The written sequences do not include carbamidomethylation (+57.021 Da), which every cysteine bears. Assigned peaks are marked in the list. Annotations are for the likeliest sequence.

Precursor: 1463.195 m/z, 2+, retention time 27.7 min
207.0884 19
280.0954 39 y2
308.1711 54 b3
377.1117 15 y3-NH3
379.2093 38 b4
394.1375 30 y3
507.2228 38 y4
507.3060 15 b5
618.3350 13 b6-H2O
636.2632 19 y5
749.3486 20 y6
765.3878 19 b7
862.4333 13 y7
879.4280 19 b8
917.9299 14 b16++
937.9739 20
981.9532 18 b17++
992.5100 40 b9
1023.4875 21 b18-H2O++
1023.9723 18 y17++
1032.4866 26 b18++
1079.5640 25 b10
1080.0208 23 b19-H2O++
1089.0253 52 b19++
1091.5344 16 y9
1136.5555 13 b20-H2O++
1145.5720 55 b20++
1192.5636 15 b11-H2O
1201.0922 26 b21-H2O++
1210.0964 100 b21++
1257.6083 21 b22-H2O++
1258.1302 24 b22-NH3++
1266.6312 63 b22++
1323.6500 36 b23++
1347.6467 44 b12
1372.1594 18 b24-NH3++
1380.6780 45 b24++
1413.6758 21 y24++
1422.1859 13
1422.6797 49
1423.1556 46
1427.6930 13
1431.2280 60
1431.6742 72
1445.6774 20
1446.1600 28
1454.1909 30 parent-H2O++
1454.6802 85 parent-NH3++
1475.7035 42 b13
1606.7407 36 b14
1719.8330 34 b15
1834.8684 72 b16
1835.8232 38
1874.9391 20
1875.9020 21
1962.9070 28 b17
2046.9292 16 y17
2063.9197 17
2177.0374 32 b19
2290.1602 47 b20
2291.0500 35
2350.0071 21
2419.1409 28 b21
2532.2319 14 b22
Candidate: VAHAKEENLSMHQMLDQTLLELNNM[Oxidation] [near certain]
PTMs: oxidation on M25
Molecular formula: C122H201N35O42S3
Calculated monoisotopic mass: 2924.3830 Da
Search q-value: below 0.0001

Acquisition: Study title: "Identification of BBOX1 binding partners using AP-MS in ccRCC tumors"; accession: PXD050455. Sample from Homo sapiens. Conditions of this sample: material: cell-derived xenograft tumor; extract: HA-agarose immunoprecipitate, tryptic digest. The digesting enzyme was trypsin. Mass spectrometer Q Exactive HF, fragmentation HCD.